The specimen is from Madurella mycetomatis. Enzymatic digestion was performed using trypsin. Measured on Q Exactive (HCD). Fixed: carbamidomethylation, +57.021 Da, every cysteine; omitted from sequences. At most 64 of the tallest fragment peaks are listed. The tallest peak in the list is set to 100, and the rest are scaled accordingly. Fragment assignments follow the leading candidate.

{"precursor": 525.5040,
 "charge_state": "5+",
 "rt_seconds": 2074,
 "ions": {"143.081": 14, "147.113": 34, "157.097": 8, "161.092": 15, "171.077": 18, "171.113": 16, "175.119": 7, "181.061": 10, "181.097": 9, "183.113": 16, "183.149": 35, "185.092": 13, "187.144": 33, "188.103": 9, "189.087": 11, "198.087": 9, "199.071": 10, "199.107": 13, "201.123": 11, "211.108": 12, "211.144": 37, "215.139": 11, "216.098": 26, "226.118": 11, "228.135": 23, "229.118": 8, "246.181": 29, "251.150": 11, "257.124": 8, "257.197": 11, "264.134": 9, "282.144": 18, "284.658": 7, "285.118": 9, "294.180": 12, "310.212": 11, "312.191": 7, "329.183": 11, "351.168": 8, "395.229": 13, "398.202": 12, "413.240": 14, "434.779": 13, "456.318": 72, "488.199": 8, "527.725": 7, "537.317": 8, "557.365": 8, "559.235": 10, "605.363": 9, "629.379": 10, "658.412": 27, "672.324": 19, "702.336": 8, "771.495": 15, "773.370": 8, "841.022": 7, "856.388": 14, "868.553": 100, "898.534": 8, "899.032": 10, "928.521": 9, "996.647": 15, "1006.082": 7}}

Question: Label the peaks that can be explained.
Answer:
147.11  y1
246.18  y2
456.32  y4
557.37  y5
658.41  y6
771.50  y7
868.55  y8
434.78  y8^2+
996.65  y9
841.02  y15^2+
898.53  y16^2+
228.14  b2
329.18  b3
211.11  b2-17
398.20  b4-18
294.18  internal-PLT-18
310.21  internal-PLV
312.19  internal-PLT
413.24  internal-PTTI
488.20  internal-DDKE
899.03  y16^2+ isotope

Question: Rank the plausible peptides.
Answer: INTSPTTIDDKEALKKPLTTPLVK
Estimated probability: 0.99
Next best: -

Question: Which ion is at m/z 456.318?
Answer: At m/z 456.318 the ion is y4, which denotes the last 4 residues (PLVK), charge 1+.

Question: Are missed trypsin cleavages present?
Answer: No cut occurred after K11 and K15, so the count is 2.

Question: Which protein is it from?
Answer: DUF6699 domain-containing protein (MMYC01_206464, A0A175VVU3), residues 61 to 84.